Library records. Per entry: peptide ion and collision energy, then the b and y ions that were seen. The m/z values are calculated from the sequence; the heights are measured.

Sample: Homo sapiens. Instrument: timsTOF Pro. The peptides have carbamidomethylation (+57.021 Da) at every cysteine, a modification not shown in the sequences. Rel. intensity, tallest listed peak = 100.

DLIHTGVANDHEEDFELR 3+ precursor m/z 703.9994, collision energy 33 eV
229.118	58 b(2)
288.203	38 y(2)
461.243	19 b(9)++
479.261	44 b(4)
537.746	37 y(8)++
564.314	61 y(4)
580.309	44 b(5)
595.260	40 y(9)++
637.330	35 b(6)
679.341	43 y(5)
687.800	55 y(11)++
716.329	42 b(13)++
736.399	36 b(7)
765.845	42 y(13)++
808.384	47 y(6)
816.368	100 y(14)++
884.898	43 y(15)++
937.426	29 y(7)
1036.506	19 b(10)
1302.607	14 b(12)
1374.592	28 y(11)
1530.682	4 y(13)

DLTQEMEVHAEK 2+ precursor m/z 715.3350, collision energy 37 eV
330.166	37 b(3)
347.193	36 y(3)
458.225	34 b(4)
484.251	100 y(4)
583.320	45 y(5)
587.267	37 b(5)
712.362	32 y(6)
718.308	34 b(6)
843.403	31 y(7)
847.350	39 b(7)
972.445	70 y(8)
1083.478	13 b(9)
1100.504	39 y(9)
1201.552	42 y(10)
1283.557	33 b(11)

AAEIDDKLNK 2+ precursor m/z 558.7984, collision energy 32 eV
261.156	39 y(2)
272.124	40 b(3)
374.240	35 y(3)
502.335	14 y(4)
617.362	58 y(5)
732.389	100 y(6)
845.473	77 y(7)
974.515	19 y(8)

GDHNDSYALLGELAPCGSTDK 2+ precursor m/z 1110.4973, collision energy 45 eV
764.324	100 y(7)
789.280	79 b(7)
835.361	87 y(8)
948.445	63 y(9)
1272.549	32 b(12)
1456.670	66 b(14)

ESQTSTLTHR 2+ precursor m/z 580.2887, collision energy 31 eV
413.226	44 y(3)
526.310	62 y(4)
627.357	26 y(5)
714.389	100 y(6)
815.437	62 y(7)
943.496	33 y(8)

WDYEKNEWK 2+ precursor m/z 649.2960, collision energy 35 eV
302.114	37 b(2)
333.192	65 y(2)
462.235	45 y(3)
465.177	80 b(3)
576.278	33 y(4)
594.219	29 b(4)
704.373	75 y(5)
722.314	35 b(5)
833.415	61 y(6)
836.357	28 b(6)
965.400	58 b(7)
996.479	56 y(7)
1111.505	100 y(8)
1151.479	47 b(8)

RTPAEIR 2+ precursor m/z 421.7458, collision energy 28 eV
258.156	54 b(2)
288.203	79 y(2)
417.246	30 y(3)
426.246	100 b(4)
488.283	58 y(4)
555.289	82 b(5)
585.336	51 y(5)
668.373	52 b(6)
686.383	30 y(6)

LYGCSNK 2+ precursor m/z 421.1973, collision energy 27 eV
261.156	100 y(2)
334.176	49 b(3)
348.188	85 y(3)
508.218	46 y(4)
565.240	75 y(5)
728.303	83 y(6)

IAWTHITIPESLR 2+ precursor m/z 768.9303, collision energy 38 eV
371.208	47 b(3)
472.255	51 b(4)
601.330	70 y(5)
714.414	22 y(6)
722.398	42 b(6)
815.462	100 y(7)
823.446	7 b(7)
928.546	23 y(8)
936.530	5 b(8)
1033.583	44 b(9)
1065.605	40 y(9)
1166.653	27 y(10)

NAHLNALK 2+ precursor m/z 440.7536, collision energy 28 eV
323.146	79 b(3)
436.230	60 b(4)
445.277	63 y(4)
550.273	45 b(5)
558.361	55 y(5)
621.310	100 b(6)
695.420	74 y(6)
734.394	53 b(7)
766.457	66 y(7)

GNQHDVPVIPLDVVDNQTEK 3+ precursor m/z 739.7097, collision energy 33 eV
276.155	14 y(2)
374.672	39 b(7)++
377.203	33 y(3)
424.206	43 b(8)++
437.189	33 b(4)
480.749	41 b(9)++
505.262	22 y(4)
529.275	22 b(10)++
552.216	32 b(5)
585.817	36 b(11)++
619.305	16 y(5)
629.320	24 y(11)++
643.330	16 b(12)++
651.284	26 b(6)
685.862	35 y(12)++
692.865	20 b(13)++
734.332	57 y(6)
748.337	16 b(7)
833.400	32 y(7)
847.406	45 b(8)
920.963	21 b(17)++
932.468	52 y(8)
960.490	100 b(9)
971.487	34 b(18)++
1047.495	34 y(9)
1160.579	44 y(10)
1170.627	20 b(11)
1257.632	22 y(11)
1285.654	27 b(12)
1370.716	15 y(12)

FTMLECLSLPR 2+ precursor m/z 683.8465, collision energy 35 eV
472.288	100 y(4)
745.403	81 y(6)
874.445	68 y(7)
987.529	54 y(8)
1118.570	54 y(9)

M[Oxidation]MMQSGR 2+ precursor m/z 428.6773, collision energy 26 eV
232.140	40 y(2)
319.172	42 y(3)
410.124	10 b(3)
447.231	100 y(4)
578.271	95 y(5)
709.312	39 y(6)

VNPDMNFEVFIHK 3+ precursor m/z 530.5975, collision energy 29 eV
284.172	100 y(2)
397.256	55 y(3)
544.324	45 y(4)
643.393	87 y(5)
688.837	55 y(11)++
772.435	77 y(6)
919.504	83 y(7)
1033.547	60 y(8)
1164.587	41 y(9)